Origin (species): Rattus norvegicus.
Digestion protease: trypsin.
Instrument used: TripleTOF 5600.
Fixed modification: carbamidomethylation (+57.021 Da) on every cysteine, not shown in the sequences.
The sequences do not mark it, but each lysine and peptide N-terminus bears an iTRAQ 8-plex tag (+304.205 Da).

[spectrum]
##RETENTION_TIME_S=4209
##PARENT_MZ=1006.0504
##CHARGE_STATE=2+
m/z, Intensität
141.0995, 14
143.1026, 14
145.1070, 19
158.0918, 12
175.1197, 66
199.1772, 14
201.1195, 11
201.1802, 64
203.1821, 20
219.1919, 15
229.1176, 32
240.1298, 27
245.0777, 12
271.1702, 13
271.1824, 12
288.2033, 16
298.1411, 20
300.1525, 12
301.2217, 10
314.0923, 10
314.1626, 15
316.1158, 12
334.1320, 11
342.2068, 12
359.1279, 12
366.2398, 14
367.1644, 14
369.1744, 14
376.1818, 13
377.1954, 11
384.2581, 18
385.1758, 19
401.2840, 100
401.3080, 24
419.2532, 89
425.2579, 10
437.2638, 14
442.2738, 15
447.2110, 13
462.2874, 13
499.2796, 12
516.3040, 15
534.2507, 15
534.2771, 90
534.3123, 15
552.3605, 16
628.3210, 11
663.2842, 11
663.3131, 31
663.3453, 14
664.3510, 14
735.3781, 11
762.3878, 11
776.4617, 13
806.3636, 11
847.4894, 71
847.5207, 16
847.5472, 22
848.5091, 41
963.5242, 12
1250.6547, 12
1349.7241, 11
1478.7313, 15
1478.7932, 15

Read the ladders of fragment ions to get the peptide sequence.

Given a precursor m/z of 1006.0504 and a charge of 2+, the neutral mass equals 2010.086 Da.

y series, C-terminal residue first, counted from water plus a proton (19.018):
y1 175.1197: +156.1019 = R
y2 288.2033: +113.0836 = L/I
y3 401.2840: +113.0807 = L/I
y4 516.3040: +115.0200 = D
y6 776.4617: +260.1577 = a mass that would fit F + L/I
y7 847.4894: +71.0277 = A
The gap from the last y ion to the whole peptide (MH+) is 1163.60, which corresponds to residues left unassigned

b ions in order from the N-terminus, measured from a proton (1.007):
b1 419.2532: +418.2459 = N with the terminal +304.21
b2 534.2771: +115.0239 = D
b3 663.3131: +129.0360 = E
b4 762.3878: +99.0747 = V

Between the cleavages of b 762.3878 and y 847.4894, by the precursor mass: 402.22 = residues left unassigned

Partial sequence: NDEV[gap 402.22]A[gap 260.1577]DLLR. L stands for leucine or isoleucine, which have the same mass.

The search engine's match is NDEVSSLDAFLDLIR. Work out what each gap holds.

The gap of 402.22 is SSLD, calculated 402.175.
The gap of 260.1577 is FL, calculated 260.152.
The peptide's calculated mass is 2010.058 Da.

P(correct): 99%
Peak annotations:
158.0918 → y1-NH3
175.1197 → y1
229.1176 → internal-EV
271.1702 → y2-NH3
288.2033 → y2
300.1525 → internal-LDA
376.1818 → internal-FLD
384.2581 → y3-NH3
401.2840 → y3
419.2532 → b1
499.2796 → y4-NH3
516.3040 → y4
534.2771 → b2
663.3131 → b3
762.3878 → b4
776.4617 → y6
847.4894 → y7
1478.7313 → b11-NH3